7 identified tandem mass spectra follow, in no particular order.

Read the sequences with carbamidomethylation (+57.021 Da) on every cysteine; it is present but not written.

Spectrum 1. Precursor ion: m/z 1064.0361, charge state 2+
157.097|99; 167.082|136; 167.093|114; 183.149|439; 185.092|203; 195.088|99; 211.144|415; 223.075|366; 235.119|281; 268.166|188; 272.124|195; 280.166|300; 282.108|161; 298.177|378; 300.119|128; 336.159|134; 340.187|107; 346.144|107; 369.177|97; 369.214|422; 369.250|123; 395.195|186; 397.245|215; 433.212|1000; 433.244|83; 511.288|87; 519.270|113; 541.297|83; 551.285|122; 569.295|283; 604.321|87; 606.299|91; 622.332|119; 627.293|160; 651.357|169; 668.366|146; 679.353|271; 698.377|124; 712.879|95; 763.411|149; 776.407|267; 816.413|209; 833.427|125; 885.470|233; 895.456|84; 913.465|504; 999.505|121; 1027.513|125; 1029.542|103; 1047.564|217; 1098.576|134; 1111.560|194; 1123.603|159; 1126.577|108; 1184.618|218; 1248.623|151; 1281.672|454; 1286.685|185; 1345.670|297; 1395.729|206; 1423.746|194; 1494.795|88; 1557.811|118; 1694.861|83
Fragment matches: [(157.097, "b2"), (223.075, "y2"), (268.166, "internal PIG"), (272.124, "b3"), (280.166, "internal PSL-H2O"), (282.108, "internal DPS-H2O"), (298.177, "internal PSL"), (300.119, "internal DPS"), (336.159, "y3"), (369.177, "b4"), (369.214, "y4-CH4SO"), (397.245, "internal PSLV"), (433.212, "y4"), (511.288, "internal PSLVN"), (519.270, "internal PHGGAV"), (541.297, "a6"), (551.285, "b6-H2O"), (569.295, "b6"), (627.293, "y6"), (668.366, "b7"), (763.411, "y8-CH4SO"), (1047.564, "y12-CH4SO"), (1111.560, "y12"), (1184.618, "y13-CH4SO"), (1248.623, "y13"), (1281.672, "y14-CH4SO"), (1345.670, "y14"), (1557.811, "b17"), (1694.861, "b18")]
Candidate sequences:
* GVDPSLVNPHGGAVSIGHPIGM(+15.99) | 99%
Intensity explained: 52% | Backbone bonds with an ion: 13 of 21 | Source protein: Acetyl-CoA acetyltransferase homolog, mitochondrial (kat-1, Q22100) | Protein's organism: Caenorhabditis elegans | Observed mass: 2126.058 Da | Order not shown by the fragments: G1-V2, S5-L6, G11-I16, G21-M22

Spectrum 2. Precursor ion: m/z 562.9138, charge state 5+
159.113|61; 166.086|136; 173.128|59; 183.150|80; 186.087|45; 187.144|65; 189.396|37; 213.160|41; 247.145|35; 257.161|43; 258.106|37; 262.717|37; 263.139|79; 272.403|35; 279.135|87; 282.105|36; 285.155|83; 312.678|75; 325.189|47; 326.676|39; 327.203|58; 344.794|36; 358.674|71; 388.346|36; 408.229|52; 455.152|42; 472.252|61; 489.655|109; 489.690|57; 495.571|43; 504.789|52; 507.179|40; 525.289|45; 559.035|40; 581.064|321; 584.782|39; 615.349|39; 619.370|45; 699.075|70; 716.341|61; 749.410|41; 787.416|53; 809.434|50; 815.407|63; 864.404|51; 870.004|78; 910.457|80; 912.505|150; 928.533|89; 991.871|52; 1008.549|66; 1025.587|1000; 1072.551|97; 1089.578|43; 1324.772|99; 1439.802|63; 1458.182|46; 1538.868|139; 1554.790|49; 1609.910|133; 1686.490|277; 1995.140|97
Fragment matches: [(159.113, "a2"), (186.087, "internal GQ"), (213.160, "internal LV"), (285.155, "b5++"), (358.674, "b6++"), (408.229, "y7++"), (472.252, "b4"), (504.789, "y9-NH3++"), (619.370, "y11++"), (716.341, "b6"), (787.416, "a7"), (815.407, "b7"), (928.533, "y8"), (1008.549, "b10-CH4SO"), (1025.587, "y9"), (1072.551, "b10"), (1324.772, "y12"), (1439.802, "y13"), (1538.868, "y14"), (1554.790, "b15-H2O"), (1609.910, "y15"), (1995.140, "y19")]
Candidate sequences:
* SVREPM(+15.99)VTGVKAVDSLVPIGRGQREL isolated at M+1 | 99%
Intensity explained: 48% | Backbone bonds with an ion: 13 of 25 | Source protein: ATP synthase subunit alpha, mitochondrial (atp-1, Q9XXK1) | Protein's organism: Caenorhabditis elegans | Observed mass: 2809.533 Da (M+1 peak) | Order not shown by the fragments: S1-E4, T8-V10, L16-V17, G20-L26

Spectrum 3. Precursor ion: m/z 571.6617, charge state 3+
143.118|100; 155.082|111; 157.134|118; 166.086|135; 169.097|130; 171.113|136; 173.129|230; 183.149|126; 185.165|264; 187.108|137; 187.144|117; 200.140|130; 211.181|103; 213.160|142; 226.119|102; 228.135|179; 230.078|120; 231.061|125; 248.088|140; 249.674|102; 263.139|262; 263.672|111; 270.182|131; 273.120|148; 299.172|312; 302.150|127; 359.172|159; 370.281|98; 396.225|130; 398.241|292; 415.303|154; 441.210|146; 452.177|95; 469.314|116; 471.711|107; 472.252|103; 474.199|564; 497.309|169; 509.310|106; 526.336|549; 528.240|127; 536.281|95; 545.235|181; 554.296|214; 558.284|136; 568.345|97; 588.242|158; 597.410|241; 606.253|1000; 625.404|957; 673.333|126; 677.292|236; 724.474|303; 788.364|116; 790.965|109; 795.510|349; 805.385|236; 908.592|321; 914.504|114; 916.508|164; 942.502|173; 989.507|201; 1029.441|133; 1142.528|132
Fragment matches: [(143.118, "internal GL-CO"), (155.082, "internal PG"), (169.097, "internal AP"), (171.113, "internal GL"), (200.140, "internal KA"), (226.119, "internal APG"), (228.135, "internal QV"), (230.078, "y2-H2O"), (231.061, "y2-NH3"), (248.088, "y2"), (263.672, "b5++"), (270.182, "internal VGL"), (299.172, "internal GLQ"), (302.150, "internal PGF"), (359.172, "internal PGFG"), (398.241, "internal VGLQ"), (452.177, "y4"), (474.199, "internal PGFGD"), (509.310, "b5-NH3"), (526.336, "b5"), (536.281, "y11-NH3++"), (588.242, "y6-H2O"), (597.410, "a6"), (606.253, "y6"), (625.404, "b6"), (677.292, "y7"), (724.474, "b7"), (788.364, "y8-NH3"), (790.965, "b16++"), (795.510, "b8"), (805.385, "y8"), (908.592, "b9"), (989.507, "y10")]
Candidate sequences:
* KVGLQVVAIKAPGFGDN | 99%
Intensity explained: 64% | Backbone bonds with an ion: 10 of 16 | Observed mass: 1711.963 Da | Order not shown by the fragments: K1-Q5, P12-G13, F14-G15

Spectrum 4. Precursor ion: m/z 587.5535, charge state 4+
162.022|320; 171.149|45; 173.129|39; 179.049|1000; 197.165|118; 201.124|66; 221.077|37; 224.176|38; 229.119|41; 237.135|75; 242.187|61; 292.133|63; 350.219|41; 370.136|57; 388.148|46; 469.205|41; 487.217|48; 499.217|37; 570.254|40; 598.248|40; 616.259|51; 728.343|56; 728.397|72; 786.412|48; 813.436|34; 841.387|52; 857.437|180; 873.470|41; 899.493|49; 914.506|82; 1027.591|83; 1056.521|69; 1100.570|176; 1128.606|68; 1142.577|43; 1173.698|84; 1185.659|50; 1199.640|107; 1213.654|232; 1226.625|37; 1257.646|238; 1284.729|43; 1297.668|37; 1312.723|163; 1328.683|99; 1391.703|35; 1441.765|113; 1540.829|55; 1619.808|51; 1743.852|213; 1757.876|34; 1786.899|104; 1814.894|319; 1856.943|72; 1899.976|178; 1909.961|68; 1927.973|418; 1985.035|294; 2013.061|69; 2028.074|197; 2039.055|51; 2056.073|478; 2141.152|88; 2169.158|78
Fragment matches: [(179.049, "y1"), (224.176, "b2-H2O"), (242.187, "b2"), (292.133, "y2"), (728.397, "b8"), (857.437, "b9"), (1142.577, "b12"), (1391.703, "y12"), (1619.808, "y14"), (1985.035, "b19"), (2028.074, "a20"), (2039.055, "b20-NH3"), (2056.073, "b20"), (2141.152, "a21"), (2169.158, "b21")]
Candidate sequences:
* KIGGGSEVEVGEKKDRVTDALC | 90%
Intensity explained: 37% | Backbone bonds with an ion: 8 of 21 | Observed mass: 2346.185 Da | Order not shown by the fragments: K1-I2, G3-V8, G11-E12, K13-D19

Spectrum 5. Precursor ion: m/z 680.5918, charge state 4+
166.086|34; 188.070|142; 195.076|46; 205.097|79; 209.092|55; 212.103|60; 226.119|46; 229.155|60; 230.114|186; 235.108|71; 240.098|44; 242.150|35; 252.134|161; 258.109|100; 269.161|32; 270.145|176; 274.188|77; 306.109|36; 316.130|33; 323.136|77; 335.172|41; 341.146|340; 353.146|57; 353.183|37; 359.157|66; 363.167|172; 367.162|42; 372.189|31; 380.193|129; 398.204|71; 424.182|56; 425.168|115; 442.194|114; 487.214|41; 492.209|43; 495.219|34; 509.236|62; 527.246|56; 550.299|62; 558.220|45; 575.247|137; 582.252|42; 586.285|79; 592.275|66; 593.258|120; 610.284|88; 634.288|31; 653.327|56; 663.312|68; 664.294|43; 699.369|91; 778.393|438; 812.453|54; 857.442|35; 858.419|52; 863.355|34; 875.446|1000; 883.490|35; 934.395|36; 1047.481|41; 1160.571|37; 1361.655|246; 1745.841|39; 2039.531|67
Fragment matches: [(226.119, "b2-NH3"), (235.108, "b4-H2O++"), (274.188, "y2"), (359.157, "internal DATA"), (372.189, "b3"), (487.214, "b4"), (550.299, "y4"), (586.285, "b5"), (699.369, "b6"), (778.393, "y6"), (812.453, "b7"), (857.442, "y7-H2O"), (858.419, "y7-NH3"), (875.446, "y7"), (883.490, "b8"), (1745.841, "b16")]
Candidate sequences:
* NKEDVIIAKM(+15.99)DATANDVPPMFEVR | 90%
Intensity explained: 36% | Backbone bonds with an ion: 11 of 23 | Source protein: Protein disulfide-isomerase (pdi-3, G5ED07) | Protein's organism: Caenorhabditis elegans | Observed mass: 2718.338 Da | Order not shown by the fragments: N1-E3, K9-D16, P19-M20, F21-E22, V23-R24

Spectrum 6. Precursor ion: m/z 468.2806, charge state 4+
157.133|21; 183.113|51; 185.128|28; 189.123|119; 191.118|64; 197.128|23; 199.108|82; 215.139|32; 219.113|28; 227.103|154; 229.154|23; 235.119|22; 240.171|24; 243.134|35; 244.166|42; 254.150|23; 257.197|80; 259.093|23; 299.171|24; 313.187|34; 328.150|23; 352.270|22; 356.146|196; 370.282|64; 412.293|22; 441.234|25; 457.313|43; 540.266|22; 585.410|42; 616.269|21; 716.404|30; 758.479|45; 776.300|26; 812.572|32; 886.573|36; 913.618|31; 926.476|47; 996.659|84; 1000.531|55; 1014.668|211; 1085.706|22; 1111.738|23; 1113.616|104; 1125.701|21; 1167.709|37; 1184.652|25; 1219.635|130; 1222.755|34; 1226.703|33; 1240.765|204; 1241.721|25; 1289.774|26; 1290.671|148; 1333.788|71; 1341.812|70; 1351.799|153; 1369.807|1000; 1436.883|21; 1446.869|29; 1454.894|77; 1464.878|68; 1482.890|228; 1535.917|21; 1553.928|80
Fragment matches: [(157.133, "internal IA-CO"), (185.128, "internal IA"), (189.123, "y2"), (199.108, "internal TP"), (215.139, "internal EI-CO"), (227.103, "internal PE"), (240.171, "b2-NH3"), (243.134, "internal EI"), (257.197, "b2"), (259.093, "internal EE"), (299.171, "y3-H2O"), (313.187, "internal IAQ"), (328.150, "internal TPE"), (352.270, "b3-H2O"), (356.146, "internal PEE"), (370.282, "b3"), (457.313, "b4"), (540.266, "internal PEEIA"), (585.410, "b5"), (812.572, "b7"), (913.618, "b8"), (996.659, "b9-H2O"), (1014.668, "b9"), (1222.755, "b11-H2O"), (1240.765, "b11"), (1341.812, "a12"), (1351.799, "b12-H2O"), (1369.807, "b12"), (1454.894, "a13"), (1464.878, "b13-H2O"), (1482.890, "b13"), (1535.917, "b14-H2O"), (1553.928, "b14")]
Candidate sequences:
* KKISKKVTTPEEIAQVA | 99%
Intensity explained: 72% | Backbone bonds with an ion: 12 of 16 | Source protein: Chaperonin homolog Hsp-60, mitochondrial (hsp-60, P50140) | Protein's organism: Caenorhabditis elegans | Observed mass: 1869.093 Da | Order not shown by the fragments: K6-V7, P10-E11, V16-A17

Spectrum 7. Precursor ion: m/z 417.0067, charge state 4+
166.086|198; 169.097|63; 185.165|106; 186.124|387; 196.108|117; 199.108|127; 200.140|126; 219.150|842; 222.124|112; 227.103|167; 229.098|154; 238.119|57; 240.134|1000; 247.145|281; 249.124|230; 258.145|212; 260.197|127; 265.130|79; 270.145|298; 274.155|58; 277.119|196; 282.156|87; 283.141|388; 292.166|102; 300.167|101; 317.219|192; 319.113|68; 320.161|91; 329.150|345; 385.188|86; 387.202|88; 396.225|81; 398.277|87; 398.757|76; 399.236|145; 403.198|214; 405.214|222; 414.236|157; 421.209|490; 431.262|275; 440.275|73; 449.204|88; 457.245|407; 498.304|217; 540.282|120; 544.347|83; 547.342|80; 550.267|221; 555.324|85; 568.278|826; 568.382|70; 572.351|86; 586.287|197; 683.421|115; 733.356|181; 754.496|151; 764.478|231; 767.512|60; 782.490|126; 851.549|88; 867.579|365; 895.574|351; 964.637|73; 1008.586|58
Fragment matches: [(260.197, "y2"), (317.219, "y3"), (399.236, "b5"), (414.236, "y4-NH3"), (431.262, "y4"), (498.304, "b6"), (544.347, "y5"), (555.324, "b7"), (683.421, "b8"), (754.496, "a9"), (764.478, "b9-H2O"), (782.490, "b9"), (867.579, "a10"), (895.574, "b10")]
Candidate sequences:
* GAAKAVGKVIPELNGKL | 99%
Intensity explained: 21% | Backbone bonds with an ion: 10 of 16 | Observed mass: 1663.998 Da | Order not shown by the fragments: G1-A5, P11-E12, K16-L17

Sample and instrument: The sample comes from Caenorhabditis elegans. Protease for the digest: chymotrypsin.